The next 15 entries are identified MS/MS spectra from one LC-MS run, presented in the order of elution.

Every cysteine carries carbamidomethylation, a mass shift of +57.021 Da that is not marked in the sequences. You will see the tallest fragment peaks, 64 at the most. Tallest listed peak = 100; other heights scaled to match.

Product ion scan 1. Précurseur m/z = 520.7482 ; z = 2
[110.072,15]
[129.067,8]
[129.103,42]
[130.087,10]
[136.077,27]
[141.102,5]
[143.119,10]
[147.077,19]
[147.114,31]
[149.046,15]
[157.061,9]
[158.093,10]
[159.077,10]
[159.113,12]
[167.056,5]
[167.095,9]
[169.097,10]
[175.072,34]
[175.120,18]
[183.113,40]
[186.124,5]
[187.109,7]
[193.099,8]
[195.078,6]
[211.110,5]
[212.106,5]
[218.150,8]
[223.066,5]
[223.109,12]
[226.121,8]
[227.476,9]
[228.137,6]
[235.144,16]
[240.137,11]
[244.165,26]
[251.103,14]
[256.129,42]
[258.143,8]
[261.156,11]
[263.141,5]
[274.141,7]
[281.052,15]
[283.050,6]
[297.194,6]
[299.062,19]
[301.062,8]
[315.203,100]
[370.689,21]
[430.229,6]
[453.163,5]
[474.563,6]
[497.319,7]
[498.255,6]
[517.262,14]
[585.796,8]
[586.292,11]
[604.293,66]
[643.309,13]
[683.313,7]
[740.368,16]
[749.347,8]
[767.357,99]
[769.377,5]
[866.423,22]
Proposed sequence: SSVYSSDPAK - very strong
Modifications: none
Precursor mass error: -0.3 ppm
Matched intensity: 61%
Bond coverage: 8 of 9
Measured neutral mass: 1039.482 Da
Assigned peaks:
mz,ion
147.114,y(1)+
218.150,y(2)+
315.203,y(3)+
430.229,y(4)+
517.262,y(5)+
604.293,y(6)+
767.357,y(7)+
866.423,y(8)+
175.072,b(2)+
274.141,b(3)+
129.103,y(1)-H2O+
130.087,y(1)-NH3+
297.194,y(3)-H2O+
749.347,y(7)-H2O+
157.061,b(2)-H2O+
256.129,b(3)-H2O+
147.077,a(2)+
141.102,internal PA-CO
159.113,internal SV-CO
169.097,internal PA
187.109,internal SV
223.109,internal YS-CO
235.144,internal VY-CO
251.103,internal YS
263.141,internal VY
453.163,internal YSSD
136.077,imm. Y

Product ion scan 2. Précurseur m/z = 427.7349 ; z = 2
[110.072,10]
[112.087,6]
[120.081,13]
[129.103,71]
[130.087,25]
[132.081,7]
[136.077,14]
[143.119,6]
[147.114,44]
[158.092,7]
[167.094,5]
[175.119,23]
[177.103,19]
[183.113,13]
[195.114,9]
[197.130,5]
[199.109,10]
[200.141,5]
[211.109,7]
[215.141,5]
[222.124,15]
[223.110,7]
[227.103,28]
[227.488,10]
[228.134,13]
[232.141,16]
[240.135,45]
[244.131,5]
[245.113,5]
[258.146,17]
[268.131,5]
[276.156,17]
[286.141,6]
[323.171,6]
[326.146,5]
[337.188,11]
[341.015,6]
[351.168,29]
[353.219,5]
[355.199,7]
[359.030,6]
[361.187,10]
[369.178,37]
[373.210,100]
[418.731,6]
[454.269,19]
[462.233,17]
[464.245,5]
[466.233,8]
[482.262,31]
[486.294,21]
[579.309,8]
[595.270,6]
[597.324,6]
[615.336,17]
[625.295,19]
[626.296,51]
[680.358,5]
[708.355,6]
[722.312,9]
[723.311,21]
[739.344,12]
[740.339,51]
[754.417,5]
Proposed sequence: (pyro)-QKELPEK - very strong
Modifications: cyclisation to pyroglutamate on the N-terminus
Precursor mass error: +0.8 ppm
Matched intensity: 55%
Bond coverage: 5 of 6
Measured neutral mass: 853.455 Da
Assigned peaks:
mz,ion
147.114,y(1)+
276.156,y(2)+
373.210,y(3)+
486.294,y(4)+
615.336,y(5)+
240.135,b(2)+
369.178,b(3)+
482.262,b(4)+
579.309,b(5)+
708.355,b(6)+
129.103,y(1)-H2O+
130.087,y(1)-NH3+
258.146,y(2)-H2O+
355.199,y(3)-H2O+
597.324,y(5)-H2O+
222.124,b(2)-H2O+
223.110,b(2)-NH3+
351.168,b(3)-H2O+
454.269,a(4)+
680.358,a(6)+
418.731,parent-H2O++
199.109,internal PE-CO
227.103,internal PE

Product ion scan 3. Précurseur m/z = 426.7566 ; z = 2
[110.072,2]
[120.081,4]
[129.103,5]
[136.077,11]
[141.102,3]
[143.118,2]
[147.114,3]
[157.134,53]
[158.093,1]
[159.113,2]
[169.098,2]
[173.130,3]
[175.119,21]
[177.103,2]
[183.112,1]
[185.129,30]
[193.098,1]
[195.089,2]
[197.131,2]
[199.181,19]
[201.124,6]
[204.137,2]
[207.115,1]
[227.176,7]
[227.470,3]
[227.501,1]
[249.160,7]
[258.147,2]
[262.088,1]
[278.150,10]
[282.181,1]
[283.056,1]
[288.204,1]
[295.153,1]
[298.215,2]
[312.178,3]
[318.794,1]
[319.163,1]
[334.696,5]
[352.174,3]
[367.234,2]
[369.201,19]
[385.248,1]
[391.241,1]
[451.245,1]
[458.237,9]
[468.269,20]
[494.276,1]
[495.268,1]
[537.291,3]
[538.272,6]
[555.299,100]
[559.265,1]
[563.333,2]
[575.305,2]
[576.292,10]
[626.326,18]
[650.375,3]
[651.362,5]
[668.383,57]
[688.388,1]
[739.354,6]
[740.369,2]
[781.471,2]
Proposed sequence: ALISVGHR - very strong
Modifications: none
Precursor mass error: +1.1 ppm
Matched intensity: 75%
Bond coverage: 7 of 7
Measured neutral mass: 851.499 Da
Assigned peaks:
mz,ion
175.119,y(1)+
312.178,y(2)+
369.201,y(3)+
468.269,y(4)+
555.299,y(5)+
668.383,y(6)+
334.696,y(6)++
781.471,y(7)+
391.241,y(7)++
185.129,b(2)+
298.215,b(3)+
385.248,b(4)+
158.093,y(1)-NH3+
295.153,y(2)-NH3+
352.174,y(3)-NH3+
451.245,y(4)-NH3+
537.291,y(5)-H2O+
538.272,y(5)-NH3+
650.375,y(6)-H2O+
651.362,y(6)-NH3+
367.234,b(4)-H2O+
157.134,a(2)+
173.130,internal IS-CO
183.112,internal IS-H2O
195.089,internal GH
199.181,internal LI-CO
201.124,internal IS
227.176,internal LI
110.072,imm. H

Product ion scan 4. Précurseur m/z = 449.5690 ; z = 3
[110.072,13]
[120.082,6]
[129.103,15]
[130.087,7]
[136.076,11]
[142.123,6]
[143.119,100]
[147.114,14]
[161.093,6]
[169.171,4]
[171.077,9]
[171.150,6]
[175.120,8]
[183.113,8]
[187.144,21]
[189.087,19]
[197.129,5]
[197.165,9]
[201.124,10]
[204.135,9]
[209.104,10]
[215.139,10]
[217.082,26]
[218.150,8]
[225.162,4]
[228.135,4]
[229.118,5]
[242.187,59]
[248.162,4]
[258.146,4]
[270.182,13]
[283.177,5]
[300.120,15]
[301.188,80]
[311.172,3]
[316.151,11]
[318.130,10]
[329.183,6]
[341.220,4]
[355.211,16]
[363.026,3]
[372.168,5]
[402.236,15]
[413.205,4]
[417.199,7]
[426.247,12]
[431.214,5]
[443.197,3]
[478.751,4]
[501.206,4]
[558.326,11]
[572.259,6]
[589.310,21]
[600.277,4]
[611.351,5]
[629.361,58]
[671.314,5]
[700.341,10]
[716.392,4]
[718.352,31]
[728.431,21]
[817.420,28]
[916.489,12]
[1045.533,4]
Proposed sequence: ITSEVVEYAHAK - very strong
Modifications: none
Precursor mass error: -1.9 ppm
Matched intensity: 36%
Bond coverage: 10 of 11
Measured neutral mass: 1345.685 Da
Assigned peaks:
mz,ion
147.114,y(1)+
218.150,y(2)+
355.211,y(3)+
426.247,y(4)+
589.310,y(5)+
718.352,y(6)+
817.420,y(7)+
916.489,y(8)+
1045.533,y(9)+
215.139,b(2)+
431.214,b(4)+
129.103,y(1)-H2O+
130.087,y(1)-NH3+
201.124,y(2)-NH3+
700.341,y(6)-H2O+
197.129,b(2)-H2O+
413.205,b(4)-H2O+
187.144,a(2)+
300.120,internal TSE-H2O
316.151,internal SEV
318.130,internal TSE
372.168,internal YAH
417.199,internal TSEV
501.206,internal EYAH
110.072,imm. H
136.076,imm. Y

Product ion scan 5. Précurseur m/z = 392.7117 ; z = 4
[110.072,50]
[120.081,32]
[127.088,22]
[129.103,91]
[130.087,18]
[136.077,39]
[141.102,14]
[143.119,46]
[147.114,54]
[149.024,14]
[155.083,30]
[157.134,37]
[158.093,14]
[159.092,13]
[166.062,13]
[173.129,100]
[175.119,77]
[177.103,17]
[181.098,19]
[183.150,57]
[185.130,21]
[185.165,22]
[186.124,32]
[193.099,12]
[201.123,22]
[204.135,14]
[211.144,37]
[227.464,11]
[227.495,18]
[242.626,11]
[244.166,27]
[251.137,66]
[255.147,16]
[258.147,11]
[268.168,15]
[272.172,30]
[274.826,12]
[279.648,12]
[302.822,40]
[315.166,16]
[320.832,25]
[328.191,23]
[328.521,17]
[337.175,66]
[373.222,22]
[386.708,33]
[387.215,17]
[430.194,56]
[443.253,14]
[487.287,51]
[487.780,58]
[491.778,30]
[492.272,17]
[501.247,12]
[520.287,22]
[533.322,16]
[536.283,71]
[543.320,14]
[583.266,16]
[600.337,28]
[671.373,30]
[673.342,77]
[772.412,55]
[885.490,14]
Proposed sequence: GKEDVGPIVHYTPR - very strong
Modifications: none
Precursor mass error: +1.4 ppm
Matched intensity: 40%
Bond coverage: 12 of 13
Measured neutral mass: 1566.818 Da
Assigned peaks:
mz,ion
175.119,y(1)+
272.172,y(2)+
373.222,y(3)+
536.283,y(4)+
673.342,y(5)+
337.175,y(5)++
772.412,y(6)+
386.708,y(6)++
885.490,y(7)+
443.253,y(7)++
491.778,y(8)++
328.191,y(8)+++
520.287,y(9)++
186.124,b(2)+
315.166,b(3)+
430.194,b(4)+
158.093,y(1)-NH3+
255.147,y(2)-NH3+
268.168,internal GPI
501.247,internal VHYT
110.072,imm. H
136.077,imm. Y

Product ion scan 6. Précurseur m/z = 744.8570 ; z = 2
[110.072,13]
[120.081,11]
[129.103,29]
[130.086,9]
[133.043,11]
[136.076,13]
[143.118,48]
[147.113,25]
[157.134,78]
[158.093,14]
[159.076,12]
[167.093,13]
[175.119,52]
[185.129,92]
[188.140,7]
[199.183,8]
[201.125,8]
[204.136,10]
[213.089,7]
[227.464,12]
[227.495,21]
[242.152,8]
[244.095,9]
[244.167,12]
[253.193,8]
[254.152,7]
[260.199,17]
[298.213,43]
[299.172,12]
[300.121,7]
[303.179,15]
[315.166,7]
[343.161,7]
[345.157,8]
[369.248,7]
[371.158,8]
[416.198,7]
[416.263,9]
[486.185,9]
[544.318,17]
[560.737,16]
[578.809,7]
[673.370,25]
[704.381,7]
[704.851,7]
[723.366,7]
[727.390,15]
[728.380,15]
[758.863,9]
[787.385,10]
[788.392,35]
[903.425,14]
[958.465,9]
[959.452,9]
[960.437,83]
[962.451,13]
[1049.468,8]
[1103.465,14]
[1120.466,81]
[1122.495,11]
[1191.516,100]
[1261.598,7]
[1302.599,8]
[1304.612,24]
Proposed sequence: AIIACGDDEQLQR - very strong
Modifications: only the fixed ones
Precursor mass error: -3.0 ppm
Matched intensity: 59%
Bond coverage: 11 of 12
Measured neutral mass: 1487.699 Da
Assigned peaks:
mz,ion
175.119,y(1)+
303.179,y(2)+
416.263,y(3)+
544.318,y(4)+
673.370,y(5)+
788.392,y(6)+
903.425,y(7)+
960.437,y(8)+
1120.466,y(9)+
560.737,y(9)++
1191.516,y(10)+
1304.612,y(11)+
185.129,b(2)+
298.213,b(3)+
369.248,b(4)+
158.093,y(1)-NH3+
157.134,a(2)+
242.152,internal QL
345.157,internal IAC
133.043,imm. C(cam)

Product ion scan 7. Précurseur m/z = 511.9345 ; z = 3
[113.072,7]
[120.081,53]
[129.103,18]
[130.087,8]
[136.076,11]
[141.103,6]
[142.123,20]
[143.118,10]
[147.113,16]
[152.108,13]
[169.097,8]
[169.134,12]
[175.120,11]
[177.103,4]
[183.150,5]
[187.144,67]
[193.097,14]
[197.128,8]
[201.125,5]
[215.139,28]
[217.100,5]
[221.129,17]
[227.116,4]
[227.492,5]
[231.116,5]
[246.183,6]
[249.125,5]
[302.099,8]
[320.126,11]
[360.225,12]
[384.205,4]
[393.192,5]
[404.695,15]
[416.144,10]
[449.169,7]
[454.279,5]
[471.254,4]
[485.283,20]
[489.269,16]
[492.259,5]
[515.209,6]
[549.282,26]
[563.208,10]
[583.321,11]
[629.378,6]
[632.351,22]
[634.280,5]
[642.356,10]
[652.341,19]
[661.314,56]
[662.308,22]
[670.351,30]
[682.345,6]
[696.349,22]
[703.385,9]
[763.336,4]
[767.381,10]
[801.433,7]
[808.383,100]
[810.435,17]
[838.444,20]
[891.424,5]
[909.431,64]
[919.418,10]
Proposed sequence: SRPIESPAFGVM(ox)AR - very strong
Modifications: oxidation on M12
Precursor mass error: +3.1 ppm
Matched intensity: 29%
Bond coverage: 9 of 13
Measured neutral mass: 1532.782 Da
Assigned peaks:
mz,ion
175.120,y(1)+
393.192,y(3)+
492.259,y(4)+
549.282,y(5)+
696.349,y(6)+
767.381,y(7)+
454.279,b(4)+
583.321,b(5)+
670.351,b(6)+
384.205,b(7)++
838.444,b(8)+
485.283,y(5)-CH4SO+
632.351,y(6)-CH4SO+
703.385,y(7)-CH4SO+
227.116,b(2)-NH3+
652.341,b(6)-H2O+
642.356,a(6)+
120.081,imm. F

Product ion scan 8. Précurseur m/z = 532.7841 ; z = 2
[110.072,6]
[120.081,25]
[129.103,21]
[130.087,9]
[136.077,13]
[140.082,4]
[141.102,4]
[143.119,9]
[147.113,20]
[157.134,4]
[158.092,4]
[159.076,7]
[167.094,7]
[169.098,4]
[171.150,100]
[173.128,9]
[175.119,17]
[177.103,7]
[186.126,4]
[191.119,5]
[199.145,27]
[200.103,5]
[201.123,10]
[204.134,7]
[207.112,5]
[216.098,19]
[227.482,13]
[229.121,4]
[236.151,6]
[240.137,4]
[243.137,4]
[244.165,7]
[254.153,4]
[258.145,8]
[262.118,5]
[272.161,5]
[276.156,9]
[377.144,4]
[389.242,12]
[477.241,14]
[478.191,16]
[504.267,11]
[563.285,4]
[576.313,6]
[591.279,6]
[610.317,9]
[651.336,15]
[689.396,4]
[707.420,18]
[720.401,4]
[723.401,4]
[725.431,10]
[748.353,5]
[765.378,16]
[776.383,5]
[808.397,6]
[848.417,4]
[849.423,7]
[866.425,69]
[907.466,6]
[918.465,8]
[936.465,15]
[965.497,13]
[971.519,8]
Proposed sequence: VVTNFDLEK - very strong
Modifications: none
Precursor mass error: -1.2 ppm
Matched intensity: 59%
Bond coverage: 8 of 8
Measured neutral mass: 1063.554 Da
Assigned peaks:
mz,ion
147.113,y(1)+
276.156,y(2)+
389.242,y(3)+
504.267,y(4)+
651.336,y(5)+
765.378,y(6)+
866.425,y(7)+
965.497,y(8)+
199.145,b(2)+
918.465,b(8)+
129.103,y(1)-H2O+
130.087,y(1)-NH3+
258.145,y(2)-H2O+
748.353,y(6)-NH3+
848.417,y(7)-H2O+
171.150,a(2)+
173.128,internal VT-CO
201.123,internal VT
216.098,internal TN
229.121,internal DL
243.137,internal LE
262.118,internal NF
377.144,internal NFD
120.081,imm. F

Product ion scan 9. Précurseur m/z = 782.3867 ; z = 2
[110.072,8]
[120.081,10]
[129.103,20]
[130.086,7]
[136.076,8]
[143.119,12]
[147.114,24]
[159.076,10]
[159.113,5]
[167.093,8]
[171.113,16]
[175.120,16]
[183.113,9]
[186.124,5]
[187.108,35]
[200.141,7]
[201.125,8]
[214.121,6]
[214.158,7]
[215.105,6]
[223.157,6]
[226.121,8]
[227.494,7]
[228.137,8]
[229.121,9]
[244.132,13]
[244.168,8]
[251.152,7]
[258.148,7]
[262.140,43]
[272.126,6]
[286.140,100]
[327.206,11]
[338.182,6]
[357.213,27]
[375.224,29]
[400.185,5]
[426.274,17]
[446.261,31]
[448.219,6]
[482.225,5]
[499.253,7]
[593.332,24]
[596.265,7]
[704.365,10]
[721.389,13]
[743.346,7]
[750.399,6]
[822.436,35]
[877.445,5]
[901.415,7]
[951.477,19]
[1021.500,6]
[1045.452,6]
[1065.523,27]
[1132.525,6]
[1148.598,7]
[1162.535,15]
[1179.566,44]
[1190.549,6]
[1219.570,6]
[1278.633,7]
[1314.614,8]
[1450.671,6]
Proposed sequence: LGDVNNETQFALDK - very strong
Modifications: none
Precursor mass error: +0.8 ppm
Matched intensity: 73%
Bond coverage: 13 of 13
Measured neutral mass: 1562.759 Da
Assigned peaks:
mz,ion
147.114,y(1)+
262.140,y(2)+
375.224,y(3)+
446.261,y(4)+
593.332,y(5)+
721.389,y(6)+
822.436,y(7)+
951.477,y(8)+
1065.523,y(9)+
1179.566,y(10)+
1278.633,y(11)+
1450.671,y(13)+
171.113,b(2)+
286.140,b(3)+
499.253,b(5)+
129.103,y(1)-H2O+
130.086,y(1)-NH3+
244.132,y(2)-H2O+
357.213,y(3)-H2O+
704.365,y(6)-NH3+
1162.535,y(10)-NH3+
482.225,b(5)-NH3+
596.265,b(6)-NH3+
143.119,a(2)+
258.148,a(3)+
186.124,internal VN-CO
187.108,internal DV-CO
201.125,internal LD-CO
214.121,internal VN
215.105,internal DV
229.121,internal LD
272.126,internal GDV
448.219,internal TQFA
120.081,imm. F

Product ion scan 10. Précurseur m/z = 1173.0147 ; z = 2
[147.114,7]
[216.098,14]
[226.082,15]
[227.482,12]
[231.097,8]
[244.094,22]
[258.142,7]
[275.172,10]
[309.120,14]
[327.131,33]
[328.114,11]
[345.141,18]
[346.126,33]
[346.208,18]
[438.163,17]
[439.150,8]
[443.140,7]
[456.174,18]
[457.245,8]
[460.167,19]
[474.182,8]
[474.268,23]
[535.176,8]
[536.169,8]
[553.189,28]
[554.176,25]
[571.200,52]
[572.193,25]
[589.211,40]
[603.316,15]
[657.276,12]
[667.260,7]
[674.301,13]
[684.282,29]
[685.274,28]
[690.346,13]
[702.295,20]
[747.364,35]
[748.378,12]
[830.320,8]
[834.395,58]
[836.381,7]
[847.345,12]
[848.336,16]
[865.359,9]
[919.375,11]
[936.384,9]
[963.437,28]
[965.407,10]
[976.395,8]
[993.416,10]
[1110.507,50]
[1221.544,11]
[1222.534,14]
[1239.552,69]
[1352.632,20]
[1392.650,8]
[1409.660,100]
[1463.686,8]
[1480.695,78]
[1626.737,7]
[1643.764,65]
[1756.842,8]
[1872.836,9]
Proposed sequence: ENTEDIYAGIEFESGSEQAQK - strong
Modifications: none
Precursor mass error: -8.3 ppm
Matched intensity: 82%
Bond coverage: 19 of 20
Measured neutral mass: 2344.015 Da
Assigned peaks:
mz,ion
147.114,y(1)+
275.172,y(2)+
346.208,y(3)+
474.268,y(4)+
603.316,y(5)+
690.346,y(6)+
747.364,y(7)+
834.395,y(8)+
963.437,y(9)+
1110.507,y(10)+
1239.552,y(11)+
1352.632,y(12)+
1409.660,y(13)+
1480.695,y(14)+
1643.764,y(15)+
1756.842,y(16)+
244.094,b(2)+
345.141,b(3)+
474.182,b(4)+
589.211,b(5)+
702.295,b(6)+
865.359,b(7)+
993.416,b(9)+
258.142,y(2)-NH3+
457.245,y(4)-NH3+
1221.544,y(11)-H2O+
1222.534,y(11)-NH3+
1626.737,y(15)-NH3+
226.082,b(2)-H2O+
327.131,b(3)-H2O+
328.114,b(3)-NH3+
456.174,b(4)-H2O+
571.200,b(5)-H2O+
684.282,b(6)-H2O+
685.274,b(6)-NH3+
847.345,b(7)-H2O+
848.336,b(7)-NH3+
919.375,b(8)-NH3+
976.395,b(9)-NH3+
216.098,a(2)+
674.301,a(6)+
231.097,internal TE
346.126,internal TED
460.167,internal NTED

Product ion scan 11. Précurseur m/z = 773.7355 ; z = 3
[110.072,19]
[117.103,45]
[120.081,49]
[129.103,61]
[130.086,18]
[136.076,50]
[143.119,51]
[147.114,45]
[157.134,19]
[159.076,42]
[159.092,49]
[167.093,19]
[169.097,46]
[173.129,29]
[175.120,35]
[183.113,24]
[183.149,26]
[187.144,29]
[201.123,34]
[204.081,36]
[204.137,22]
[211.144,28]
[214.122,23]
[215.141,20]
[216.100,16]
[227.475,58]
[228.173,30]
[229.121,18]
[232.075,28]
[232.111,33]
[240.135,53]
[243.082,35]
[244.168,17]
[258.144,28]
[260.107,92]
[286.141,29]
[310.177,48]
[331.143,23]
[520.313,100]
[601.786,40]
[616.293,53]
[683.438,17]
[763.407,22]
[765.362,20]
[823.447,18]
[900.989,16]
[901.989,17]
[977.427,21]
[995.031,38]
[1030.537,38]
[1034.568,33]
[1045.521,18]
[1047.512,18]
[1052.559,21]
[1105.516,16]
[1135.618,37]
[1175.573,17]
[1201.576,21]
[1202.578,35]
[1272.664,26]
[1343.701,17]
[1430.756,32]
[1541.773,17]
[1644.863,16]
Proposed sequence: VCASTGVTLSAHTSLAGWPLYK - very strong
Modifications: only the fixed ones
Precursor mass error: +5.1 ppm
Matched intensity: 44%
Bond coverage: 13 of 21
Measured neutral mass: 2318.185 Da
Assigned peaks:
mz,ion
147.114,y(1)+
310.177,y(2)+
520.313,y(4)+
763.407,y(6)+
1034.568,y(9)+
1135.618,y(10)+
1272.664,y(11)+
1343.701,y(12)+
1430.756,y(13)+
1644.863,y(15)+
900.989,y(17)++
995.031,y(19)++
1030.537,y(20)++
260.107,b(2)+
331.143,b(3)+
1047.512,b(11)+
129.103,y(1)-H2O+
130.086,y(1)-NH3+
232.111,a(2)+
240.135,internal TGV-H2O
258.144,internal TGV
110.072,imm. H
136.076,imm. Y
159.092,imm. W

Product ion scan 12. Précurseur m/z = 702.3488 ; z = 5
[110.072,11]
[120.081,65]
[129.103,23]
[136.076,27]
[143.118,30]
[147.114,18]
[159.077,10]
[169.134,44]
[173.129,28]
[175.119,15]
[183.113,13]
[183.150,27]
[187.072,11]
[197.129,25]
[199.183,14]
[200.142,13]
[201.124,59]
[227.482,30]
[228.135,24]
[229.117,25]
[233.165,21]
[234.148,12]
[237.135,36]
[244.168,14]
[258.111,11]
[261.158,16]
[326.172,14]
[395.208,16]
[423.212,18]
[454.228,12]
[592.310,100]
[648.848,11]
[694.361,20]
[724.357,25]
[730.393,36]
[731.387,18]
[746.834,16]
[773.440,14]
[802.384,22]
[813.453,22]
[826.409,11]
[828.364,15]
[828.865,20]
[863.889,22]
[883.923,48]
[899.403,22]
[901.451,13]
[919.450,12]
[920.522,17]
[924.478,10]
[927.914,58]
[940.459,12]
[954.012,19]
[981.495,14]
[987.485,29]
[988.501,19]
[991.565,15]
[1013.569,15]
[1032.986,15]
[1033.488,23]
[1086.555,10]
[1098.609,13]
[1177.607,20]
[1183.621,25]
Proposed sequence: VHWTGICGSDLHEYAAGPIFIPVEQPHYVSK - very strong
Modifications: only the fixed ones
Precursor mass error: -0.2 ppm
Matched intensity: 61%
Bond coverage: 16 of 30
Measured neutral mass: 3506.708 Da
Assigned peaks:
mz,ion
147.114,y(1)+
234.148,y(2)+
730.393,y(6)+
987.485,y(8)+
1086.555,y(9)+
1183.621,y(10)+
592.310,y(10)++
395.208,y(10)+++
648.848,y(11)++
237.135,b(2)+
423.212,b(3)+
694.361,b(6)+
746.834,b(13)++
828.364,b(14)++
863.889,b(15)++
899.403,b(16)++
927.914,b(17)++
1032.986,b(19)++
129.103,y(1)-H2O+
159.077,internal TG
169.134,internal PV-CO
197.129,internal PV
201.124,internal DL-CO
229.117,internal DL
233.165,internal IF-CO
261.158,internal IF
326.172,internal PVE
454.228,internal PVEQ
110.072,imm. H
120.081,imm. F
136.076,imm. Y
828.865,b(14)++ iso1
1033.488,b(19)++ iso1

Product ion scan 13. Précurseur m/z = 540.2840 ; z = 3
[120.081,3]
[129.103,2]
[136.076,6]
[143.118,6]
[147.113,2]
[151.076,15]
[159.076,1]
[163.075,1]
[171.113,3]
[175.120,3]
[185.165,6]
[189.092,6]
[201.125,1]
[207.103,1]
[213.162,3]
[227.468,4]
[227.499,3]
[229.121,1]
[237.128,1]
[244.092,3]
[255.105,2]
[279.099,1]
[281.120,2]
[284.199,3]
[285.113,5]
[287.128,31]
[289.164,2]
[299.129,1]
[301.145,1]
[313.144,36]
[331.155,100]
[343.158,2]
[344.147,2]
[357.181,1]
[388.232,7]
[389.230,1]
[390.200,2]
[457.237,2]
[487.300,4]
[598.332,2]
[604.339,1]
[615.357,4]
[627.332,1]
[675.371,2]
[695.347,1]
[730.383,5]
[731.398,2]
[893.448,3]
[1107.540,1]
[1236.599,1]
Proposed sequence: AVIVEDVYDQVVNR - very strong
Modifications: none
Precursor mass error: -3.7 ppm
Matched intensity: 18%
Bond coverage: 12 of 13
Measured neutral mass: 1617.830 Da
Assigned peaks:
mz,ion
175.120,y(1)+
289.164,y(2)+
388.232,y(3)+
487.300,y(4)+
615.357,y(5)+
730.383,y(6)+
893.448,y(7)+
1107.540,y(9)+
1236.599,y(10)+
171.113,b(2)+
284.199,b(3)+
627.332,b(6)+
598.332,y(5)-NH3+
357.181,y(6)-NH3++
143.118,a(2)+
136.076,imm. Y

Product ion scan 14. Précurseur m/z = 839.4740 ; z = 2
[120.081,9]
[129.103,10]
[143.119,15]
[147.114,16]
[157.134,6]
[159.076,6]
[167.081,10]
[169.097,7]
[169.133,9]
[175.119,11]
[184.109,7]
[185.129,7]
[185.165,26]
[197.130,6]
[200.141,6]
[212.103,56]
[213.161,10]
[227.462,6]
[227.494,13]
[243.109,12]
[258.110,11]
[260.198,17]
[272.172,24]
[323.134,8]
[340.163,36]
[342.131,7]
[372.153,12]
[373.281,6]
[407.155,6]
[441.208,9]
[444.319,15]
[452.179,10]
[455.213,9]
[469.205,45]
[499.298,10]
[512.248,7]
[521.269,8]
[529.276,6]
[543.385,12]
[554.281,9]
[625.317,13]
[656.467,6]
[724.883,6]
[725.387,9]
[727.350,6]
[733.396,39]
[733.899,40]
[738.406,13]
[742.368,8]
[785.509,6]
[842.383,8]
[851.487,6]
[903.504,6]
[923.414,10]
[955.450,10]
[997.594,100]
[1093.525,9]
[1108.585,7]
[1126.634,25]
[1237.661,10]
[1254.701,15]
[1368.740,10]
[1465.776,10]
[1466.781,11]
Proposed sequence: LVPNQEPDEIVALLK - very strong
Modifications: none
Precursor mass error: -0.9 ppm
Matched intensity: 60%
Bond coverage: 12 of 14
Measured neutral mass: 1676.933 Da
Assigned peaks:
mz,ion
147.114,y(1)+
260.198,y(2)+
373.281,y(3)+
444.319,y(4)+
543.385,y(5)+
656.467,y(6)+
785.509,y(7)+
997.594,y(9)+
499.298,y(9)++
1126.634,y(10)+
1254.701,y(11)+
1368.740,y(12)+
1465.776,y(13)+
733.396,y(13)++
213.161,b(2)+
129.103,y(1)-H2O+
1237.661,y(11)-NH3+
724.883,y(13)-NH3++
185.165,a(2)+
340.163,internal PNQ
342.131,internal EPD
372.153,internal NQE
455.213,internal PDEI
469.205,internal PNQE
554.281,internal PDEIV
625.317,internal PDEIVA
725.387,y(13)-NH3++ iso1
733.899,y(13)++ iso1
1466.781,y(13)+ iso1

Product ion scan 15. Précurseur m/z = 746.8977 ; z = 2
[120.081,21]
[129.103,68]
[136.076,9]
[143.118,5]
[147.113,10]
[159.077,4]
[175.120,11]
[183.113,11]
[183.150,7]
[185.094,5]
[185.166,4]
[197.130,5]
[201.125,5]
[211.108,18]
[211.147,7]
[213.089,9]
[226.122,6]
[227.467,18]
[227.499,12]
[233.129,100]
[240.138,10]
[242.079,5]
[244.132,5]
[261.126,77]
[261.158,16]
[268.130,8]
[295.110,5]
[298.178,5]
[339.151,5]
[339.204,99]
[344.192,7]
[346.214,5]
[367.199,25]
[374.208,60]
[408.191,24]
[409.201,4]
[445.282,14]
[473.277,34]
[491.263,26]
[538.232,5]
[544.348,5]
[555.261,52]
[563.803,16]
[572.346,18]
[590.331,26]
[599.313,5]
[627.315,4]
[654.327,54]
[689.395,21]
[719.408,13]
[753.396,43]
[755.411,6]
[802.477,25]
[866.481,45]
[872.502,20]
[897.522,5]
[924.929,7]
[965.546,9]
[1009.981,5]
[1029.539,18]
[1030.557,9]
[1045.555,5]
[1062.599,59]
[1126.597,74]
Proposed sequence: (pyro)-QVGVPYLVVFM(ox)NK - very strong
Modifications: cyclisation to pyroglutamate on the N-terminus and oxidation on M11
Precursor mass error: +0.9 ppm
Matched intensity: 68%
Bond coverage: 11 of 12
Measured neutral mass: 1491.781 Da
Assigned peaks:
mz,ion
147.113,y(1)+
261.158,y(2)+
408.191,y(3)+
555.261,y(4)+
654.327,y(5)+
753.396,y(6)+
866.481,y(7)+
1029.539,y(8)+
1126.597,y(9)+
563.803,y(9)++
211.108,b(2)+
268.130,b(3)+
367.199,b(4)+
627.315,b(6)+
129.103,y(1)-H2O+
244.132,y(2)-NH3+
344.192,y(3)-CH4SO+
491.263,y(4)-CH4SO+
538.232,y(4)-NH3+
590.331,y(5)-CH4SO+
689.395,y(6)-CH4SO+
965.546,y(8)-CH4SO+
1062.599,y(9)-CH4SO+
183.113,a(2)+
240.138,a(3)+
339.204,a(4)+
346.214,internal VVF
374.208,internal PYL
473.277,internal VPYL
572.346,internal PYLVV
120.081,imm. F
136.076,imm. Y

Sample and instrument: The digesting enzyme was trypsin. Run on Q Exactive HF, fragmented with HCD.